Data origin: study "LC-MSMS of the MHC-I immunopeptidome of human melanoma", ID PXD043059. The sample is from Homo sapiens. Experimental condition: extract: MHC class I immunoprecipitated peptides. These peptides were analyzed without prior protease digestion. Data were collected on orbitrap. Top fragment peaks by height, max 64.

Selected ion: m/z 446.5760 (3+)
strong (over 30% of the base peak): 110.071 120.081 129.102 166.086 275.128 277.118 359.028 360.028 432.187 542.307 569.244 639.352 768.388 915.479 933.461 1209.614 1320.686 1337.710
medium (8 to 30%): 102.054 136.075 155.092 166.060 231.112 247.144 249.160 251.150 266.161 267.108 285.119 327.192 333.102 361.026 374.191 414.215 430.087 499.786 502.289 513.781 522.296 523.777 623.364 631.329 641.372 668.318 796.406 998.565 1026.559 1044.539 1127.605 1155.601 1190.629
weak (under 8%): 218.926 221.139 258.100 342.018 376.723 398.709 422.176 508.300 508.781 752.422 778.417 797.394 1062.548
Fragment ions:
| m/z | ion |
|---|---|
| 166.086 | y1 |
| 432.187 | y3 |
| 569.244 | y4 |
| 668.318 | y5 |
| 796.406 | y6 |
| 398.709 | y6^2 |
| 933.461 | y7 |
| 523.777 | y8^2 |
| 1209.614 | y9 |
| 542.307 | b4 |
| 522.296 | b8^2 |
| 277.118 | y2-18 |
| 327.192 | b5-17^2 |
| 376.723 | b6-17^2 |
| 1026.559 | b8-17 |
| 513.781 | b8-17^2 |
| 1155.601 | b9-17 |
| 1337.710 | precursor |
| 251.150 | internal-IH |
| 266.161 | internal-HK |
| 267.108 | internal-HE |
| 374.191 | internal-VHH |
| 414.215 | internal-YIH |
| 502.289 | internal-HKVH |
| 102.054 | immonium E |
| 110.071 | immonium H |
| 120.081 | immonium F |
| 136.075 | immonium Y |
Leading candidate: KYIHKVHHEF - 99%
Modified residues: none | Molecular formula: C64H92N18O14 | Calculated monoisotopic mass: 1336.7040 Da | From protein: Methylsterol monooxygenase 1 (MSMO1, Q15800) | Position in protein: 167-176 | Measured neutral mass: 1336.706 Da